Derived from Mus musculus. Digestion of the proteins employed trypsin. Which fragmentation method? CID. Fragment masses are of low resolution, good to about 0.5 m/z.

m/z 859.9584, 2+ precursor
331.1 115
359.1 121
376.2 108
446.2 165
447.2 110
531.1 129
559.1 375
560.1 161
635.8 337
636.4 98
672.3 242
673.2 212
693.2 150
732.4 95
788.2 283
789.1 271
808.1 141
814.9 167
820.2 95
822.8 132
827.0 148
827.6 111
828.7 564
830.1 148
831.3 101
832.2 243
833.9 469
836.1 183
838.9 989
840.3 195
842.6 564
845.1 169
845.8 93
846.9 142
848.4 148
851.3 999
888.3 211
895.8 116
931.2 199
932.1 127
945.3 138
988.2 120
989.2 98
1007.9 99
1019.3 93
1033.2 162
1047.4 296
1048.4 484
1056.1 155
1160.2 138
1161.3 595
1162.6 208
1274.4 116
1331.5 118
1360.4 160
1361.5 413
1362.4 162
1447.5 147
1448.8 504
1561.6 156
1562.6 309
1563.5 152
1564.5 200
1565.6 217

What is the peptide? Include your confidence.
[TMT6plex]-ESIIC[Carbamidomethyl]VGSSWVPR (high, 99%)

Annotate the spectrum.
a1	331.1
b1	359.1
b2	446.2
a3	531.1
b3	559.1
b3 13C	560.1
b4	672.3
y7	788.2
b5	832.2
y9	1047.4
y12	1360.4
b11	1447.5

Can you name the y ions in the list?
y7, y9 and y12.

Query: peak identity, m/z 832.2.
The peak at m/z 832.2 is the ion b5, which here means the first 5 residues (ESIIC), charge 1+.

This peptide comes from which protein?
Leucine-rich repeat LGI family member 2 (Lgi2, Q8K4Z0), residues 42 to 54.